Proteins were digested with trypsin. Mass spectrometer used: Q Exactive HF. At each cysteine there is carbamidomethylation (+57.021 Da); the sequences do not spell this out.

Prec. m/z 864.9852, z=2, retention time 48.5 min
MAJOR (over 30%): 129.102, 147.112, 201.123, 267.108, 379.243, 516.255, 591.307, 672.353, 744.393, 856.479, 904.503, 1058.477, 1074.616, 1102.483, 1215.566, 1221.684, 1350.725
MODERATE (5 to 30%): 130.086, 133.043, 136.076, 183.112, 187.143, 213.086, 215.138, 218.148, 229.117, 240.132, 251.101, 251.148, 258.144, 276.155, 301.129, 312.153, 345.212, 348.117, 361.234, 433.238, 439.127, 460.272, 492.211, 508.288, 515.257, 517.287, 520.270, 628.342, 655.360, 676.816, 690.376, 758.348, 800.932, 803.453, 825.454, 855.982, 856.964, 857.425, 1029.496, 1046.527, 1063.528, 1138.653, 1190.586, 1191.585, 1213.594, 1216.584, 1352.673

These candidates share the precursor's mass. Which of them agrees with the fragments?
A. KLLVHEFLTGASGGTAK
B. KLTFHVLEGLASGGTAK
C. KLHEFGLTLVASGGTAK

Final answer: C, KLHEFGLTLVASGGTAK. Matched fragment ions of the b and y series: 8 for A, 8 for B and 18 for C.

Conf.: confident, 99%
Assignments: 744.393 y15²⁺, 129.102 y1-H2O, 1221.684 y13, 672.353 y8-H2O, 1350.725 y14, 1074.616 y12, 591.307 y7, 147.112 y1, 267.108 HE internal, 201.123 y2-NH3, 379.243 b3, 856.479 precursor-NH3²⁺, 904.503 y10, 508.288 b4, 520.270 y6, 855.982 precursor-H2O²⁺, 251.148 LH internal, 655.360 b5, 130.086 y1-NH3, 258.144 VAS internal, 690.376 y8, 215.138 LT internal, 218.148 y2, 361.234 b3-H2O, 433.238 y5, 187.143 LT-CO internal, 803.453 y9, 1138.653 b10, 240.132 VAS-H2O internal, 825.454 b7, 800.932 y16²⁺